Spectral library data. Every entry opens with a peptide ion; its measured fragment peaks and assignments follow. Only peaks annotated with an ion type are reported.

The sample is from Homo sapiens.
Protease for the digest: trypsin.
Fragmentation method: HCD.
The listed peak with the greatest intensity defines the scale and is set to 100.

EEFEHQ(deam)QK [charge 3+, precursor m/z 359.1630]
110.072 : 23% H immonium
120.082 : 100% F immonium
129.103 : 39% y1-H2O
130.087 : 17% y1-NH3
147.114 : 22% y1
241.083 : 23% b2-H2O
249.099 : 24% internal-EH-H2O
249.125 : 29% internal-EF-CO
257.163 : 7% y2-H2O
258.147 : 17% y2-NH3
267.110 : 14% internal-EH
271.142 : 27% y4^2
275.173 : 8% y2
277.120 : 11% internal-EF
326.658 : 37% y5-H2O^2
335.664 : 8% y5^2
386.206 : 25% y3-H2O
387.193 : 8% y3-NH3
395.171 : 7% internal-HQ(deam)Q
404.216 : 10% y3
409.199 : 51% y6^2
414.179 : 8% internal-FEH
464.715 : 38% y7-H2O^2
524.215 : 6% internal-EHQ(deam)Q
541.277 : 40% y4
652.309 : 10% y5-H2O
654.263 : 6% b5-H2O
670.322 : 14% y5
Match probability: 95%